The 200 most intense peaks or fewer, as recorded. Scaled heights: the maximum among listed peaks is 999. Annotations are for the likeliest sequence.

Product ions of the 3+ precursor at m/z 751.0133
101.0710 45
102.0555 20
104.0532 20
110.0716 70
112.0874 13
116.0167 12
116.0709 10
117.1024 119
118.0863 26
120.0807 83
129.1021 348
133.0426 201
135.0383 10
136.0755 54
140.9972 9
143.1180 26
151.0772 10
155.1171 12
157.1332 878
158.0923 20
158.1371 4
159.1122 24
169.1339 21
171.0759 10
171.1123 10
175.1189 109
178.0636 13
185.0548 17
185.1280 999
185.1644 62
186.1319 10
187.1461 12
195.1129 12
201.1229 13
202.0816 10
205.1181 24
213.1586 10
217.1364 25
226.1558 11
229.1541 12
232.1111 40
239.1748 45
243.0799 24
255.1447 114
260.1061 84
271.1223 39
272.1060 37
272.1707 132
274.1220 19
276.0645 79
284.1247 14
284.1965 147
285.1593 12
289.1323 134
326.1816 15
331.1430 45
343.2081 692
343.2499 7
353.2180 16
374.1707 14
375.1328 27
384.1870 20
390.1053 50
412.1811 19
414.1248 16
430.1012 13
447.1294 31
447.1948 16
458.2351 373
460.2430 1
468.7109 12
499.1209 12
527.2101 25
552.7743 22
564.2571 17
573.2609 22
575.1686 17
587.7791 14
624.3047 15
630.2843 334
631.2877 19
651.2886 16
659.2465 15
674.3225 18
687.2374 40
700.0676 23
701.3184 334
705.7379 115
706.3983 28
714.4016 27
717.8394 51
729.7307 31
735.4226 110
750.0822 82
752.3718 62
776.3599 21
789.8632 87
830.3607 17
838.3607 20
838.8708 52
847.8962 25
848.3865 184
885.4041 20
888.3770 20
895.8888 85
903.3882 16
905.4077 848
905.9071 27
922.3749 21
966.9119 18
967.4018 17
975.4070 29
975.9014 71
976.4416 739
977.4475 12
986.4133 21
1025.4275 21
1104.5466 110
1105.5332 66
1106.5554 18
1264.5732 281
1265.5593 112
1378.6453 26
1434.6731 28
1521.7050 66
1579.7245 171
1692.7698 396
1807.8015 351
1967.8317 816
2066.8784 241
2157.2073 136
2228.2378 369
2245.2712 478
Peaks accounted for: b2 (185.1280) | a2 (157.1332) | y9 (905.4077) | y19 (1967.8317) | y10 (976.4416) | y3 (343.2081) | y17 (1692.7698) | y4 (458.2351) | y18 (1807.8015) | y6 (630.2843) | y7 (701.3184) | y12 (1264.5732) | y20 (2066.8784) | immonium C(cam) (133.0426) | y8 (848.3865) | b3 (284.1965) | int. C[Carbamidomethyl]K (289.1323) | y2 (272.1707) | y2-NH3 (255.1447) | y11 (1104.5466) | y1 (175.1189) | y16^2 (789.8632) | y18-NH3^2 (895.8888) | int. VC[Carbamidomethyl] (260.1061) | immonium F (120.0807) | int. C[Carbamidomethyl]D (276.0645) | y19-NH3^2 (975.9014) | y15 (1521.7050) | int. LV-CO (185.1644) | y14^2 (717.8394) | int. C[Carbamidomethyl]DN (390.1053) | int. GLC[Carbamidomethyl] (331.1430) | int. VC[Carbamidomethyl]-CO (232.1111) | int. C[Carbamidomethyl]DNG (447.1294) | y19-H2O^2 (975.4070) | y14 (1434.6731) | int. VC[Carbamidomethyl]D (375.1328) | int. GL-CO (143.1180) | y5 (573.2609) | y11^2 (552.7743) | y20-NH3^2 (1025.4275) | y1-NH3 (158.0923) | y9-NH3 (888.3770) | y6 13C (631.2877) | int. LC[Carbamidomethyl] (274.1220) | y3-NH3 (326.1816) | int. DAP (284.1247) | immonium R-NH3 (112.0874) | y10 13C (977.4475) | int. GSG (202.0816) | int. LV (213.1586) | int. GL (171.1123) | b2 13C (186.1319) | a2 13C (158.1371)
Peptide call: ALVC[Carbamidomethyl]DNGSGLC[Carbamidomethyl]KAGFAGDDAPR (confidence 99%)
Elemental formula: C92H147N29O33S2
Intensity explained: 73%
Backbone bonds with an ion: 19 of 21
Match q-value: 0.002
Observed mass: 2250.018 Da
Stretches of unproven order: A1-L2, G9-L10

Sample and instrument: This sample is of Mus musculus origin. The sample: extract: 80% acetonitrile supernatant, HLB solid phase extraction, reduced and alkylated peptides. Proteolytic digestion was not part of the sample preparation. Source instrument: Q Exactive.